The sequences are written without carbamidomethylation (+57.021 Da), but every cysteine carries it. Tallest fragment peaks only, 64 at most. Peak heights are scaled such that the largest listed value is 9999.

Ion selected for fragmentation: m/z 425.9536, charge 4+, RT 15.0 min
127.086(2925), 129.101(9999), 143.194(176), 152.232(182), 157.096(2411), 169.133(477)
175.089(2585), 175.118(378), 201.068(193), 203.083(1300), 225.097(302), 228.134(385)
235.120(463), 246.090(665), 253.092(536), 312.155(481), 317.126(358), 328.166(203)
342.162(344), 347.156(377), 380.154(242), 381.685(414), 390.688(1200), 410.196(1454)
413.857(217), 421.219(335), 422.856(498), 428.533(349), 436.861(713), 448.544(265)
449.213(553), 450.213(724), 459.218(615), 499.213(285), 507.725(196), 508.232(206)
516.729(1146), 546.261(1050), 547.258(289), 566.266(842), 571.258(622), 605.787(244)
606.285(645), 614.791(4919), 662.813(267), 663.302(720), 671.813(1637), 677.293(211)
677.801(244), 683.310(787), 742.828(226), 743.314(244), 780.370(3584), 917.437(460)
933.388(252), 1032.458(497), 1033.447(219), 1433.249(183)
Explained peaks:
175.118	y1+ +R
546.261	y6+
683.310	y7+ +H
342.162	y7++
780.370	y8+ +P
390.688	y8++
917.437	y9+ +H
459.218	y9++
1032.458	y10+ +D
516.729	y10++
566.266	y11++ +V
614.791	y12++ +P
410.196	y12+++
671.813	y13++ +N
157.096	b2+ +GV
228.134	b3+ +A
381.685	y8-H2O++
450.213	y9-H2O++
507.725	y10-H2O++
605.787	y12-H2O++
662.813	y13-H2O++
663.302	y13-NH3++
129.101	a2+
175.089	AM-CO internal
203.083	AM internal
225.097	DH-CO internal
235.120	HP internal
246.090	MN internal
253.092	DH internal
312.155	PVD internal
317.126	AMN internal
449.213	PVDH internal
What it could be:
* GVAMNPVDHPHGGGE(+14.02)GR (80%)

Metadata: The proteins were cleaved with trypsin. MS instrument: Orbitrap Exploris 480 | fragmentation: HCD.